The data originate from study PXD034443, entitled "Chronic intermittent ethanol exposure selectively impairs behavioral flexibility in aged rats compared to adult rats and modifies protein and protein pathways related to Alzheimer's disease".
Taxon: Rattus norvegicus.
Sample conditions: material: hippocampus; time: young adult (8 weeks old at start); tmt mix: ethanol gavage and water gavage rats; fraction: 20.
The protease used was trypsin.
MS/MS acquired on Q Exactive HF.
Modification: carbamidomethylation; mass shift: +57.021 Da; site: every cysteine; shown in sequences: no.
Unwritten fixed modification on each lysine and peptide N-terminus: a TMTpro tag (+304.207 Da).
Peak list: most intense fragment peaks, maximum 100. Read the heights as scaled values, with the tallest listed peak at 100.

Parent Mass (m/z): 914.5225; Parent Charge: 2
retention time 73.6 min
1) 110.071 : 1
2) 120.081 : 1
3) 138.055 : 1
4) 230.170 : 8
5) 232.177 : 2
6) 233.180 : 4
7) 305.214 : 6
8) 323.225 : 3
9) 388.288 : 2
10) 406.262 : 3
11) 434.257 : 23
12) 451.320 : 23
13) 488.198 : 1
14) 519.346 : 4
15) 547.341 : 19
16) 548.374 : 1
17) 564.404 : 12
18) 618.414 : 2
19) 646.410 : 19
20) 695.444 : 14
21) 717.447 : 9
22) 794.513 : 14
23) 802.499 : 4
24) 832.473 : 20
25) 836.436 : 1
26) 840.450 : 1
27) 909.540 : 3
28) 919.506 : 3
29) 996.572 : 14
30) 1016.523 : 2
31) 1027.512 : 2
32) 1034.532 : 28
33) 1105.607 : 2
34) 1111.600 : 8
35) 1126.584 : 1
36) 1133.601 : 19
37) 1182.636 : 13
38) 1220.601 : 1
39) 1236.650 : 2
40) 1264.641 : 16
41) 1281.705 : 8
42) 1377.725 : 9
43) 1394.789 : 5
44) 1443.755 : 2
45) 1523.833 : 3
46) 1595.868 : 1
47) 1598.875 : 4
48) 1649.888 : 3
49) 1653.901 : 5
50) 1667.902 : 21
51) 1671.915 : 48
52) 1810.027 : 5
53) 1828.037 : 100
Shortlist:
* EIVADSDVMLK (99%)
Elemental formula: C68[13C]14H140N14[15N]4O25S; Precursor error: -0.2 ppm; Bonds covered: 10 of 10; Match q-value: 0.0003; Order not fixed by the main ion series: none
Assignments: p (1828.037); b7 (1034.532); b1 (434.257); y1 (451.320); b5 (832.473); b2 (547.341); b8 (1133.601); b3 (646.410); b9 (1264.641); y6 (996.572); y3 (695.444); y4 (794.513); y8 (1182.636); y2 (564.404); b10 (1377.725); b4 (717.447); y7 (1111.600); y9 (1281.705); intact tag (305.214); y10 (1394.789); a2 (519.346); y5 (909.540); b6 (919.506); a1 (406.262); a3 (618.414); a8 (1105.607); a9 (1236.650); b7-H2O (1016.523)